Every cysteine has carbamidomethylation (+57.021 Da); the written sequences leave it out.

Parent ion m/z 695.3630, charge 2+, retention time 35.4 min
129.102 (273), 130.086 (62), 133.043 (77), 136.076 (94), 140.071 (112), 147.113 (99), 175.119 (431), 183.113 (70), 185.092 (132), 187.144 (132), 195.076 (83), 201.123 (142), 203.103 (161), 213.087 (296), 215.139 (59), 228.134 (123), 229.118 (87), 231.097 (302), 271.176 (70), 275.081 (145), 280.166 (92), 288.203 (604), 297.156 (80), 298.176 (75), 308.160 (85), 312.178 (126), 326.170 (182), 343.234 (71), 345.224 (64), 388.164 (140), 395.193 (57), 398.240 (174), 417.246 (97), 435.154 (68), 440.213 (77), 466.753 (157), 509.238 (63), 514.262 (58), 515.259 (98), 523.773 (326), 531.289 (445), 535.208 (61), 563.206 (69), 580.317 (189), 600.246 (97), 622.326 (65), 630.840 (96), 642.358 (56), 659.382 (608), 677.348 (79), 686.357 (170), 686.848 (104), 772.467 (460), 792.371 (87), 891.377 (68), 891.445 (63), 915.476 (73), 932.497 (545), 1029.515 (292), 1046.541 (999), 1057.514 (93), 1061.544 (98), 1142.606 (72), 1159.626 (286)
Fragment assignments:
| m/z | ion |
|---|---|
| 175.119 | y1 +R |
| 288.203 | y2 +I |
| 417.246 | y3 +E |
| 531.289 | y4 +N |
| 659.382 | y5 +K |
| 772.467 | y6 +L |
| 932.497 | y7 +C |
| 466.753 | y7^2 |
| 1046.541 | y8 +N |
| 523.773 | y8^2 |
| 1159.626 | y9 +I |
| 580.317 | y9^2 |
| 630.840 | y10^2 +T |
| 231.097 | b2 +ET |
| 271.176 | y2-NH3 |
| 514.262 | y4-NH3 |
| 642.358 | y5-NH3 |
| 915.476 | y7-NH3 |
| 1029.515 | y8-NH3 |
| 515.259 | y8-NH3^2 |
| 1142.606 | y9-NH3 |
| 622.326 | y10-NH3^2 |
| 213.087 | b2-H2O |
| 326.170 | b3-H2O |
| 440.213 | b4-H2O |
| 600.246 | b5-H2O |
| 203.103 | a2 |
| 686.357 | parent-H2O^2 |
| 686.848 | parent-NH3^2 |
| 187.144 | int. TI-CO |
| 215.139 | int. TI |
| 228.134 | int. IN |
| 275.081 | int. NC |
| 388.164 | int. INC |
| 133.043 | Imm-C(cam) |
ID: ETINCLKNEIR
Match confidence: confident, 99%
Modified residues: only the fixed ones
Calculated mass: 1388.7082 Da
Precursor mass error: +2.3 ppm
Intensity explained: 75%
From protein: YEATS domain-containing protein 4 (YEATS4, O95619)
Protein's organism: Homo sapiens
Precursor neutral mass: 1388.711 Da
Residues the ladder does not order: none

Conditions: Sample organism: Homo sapiens. Proteolysis: trypsin. Method used for fragmentation: HCD.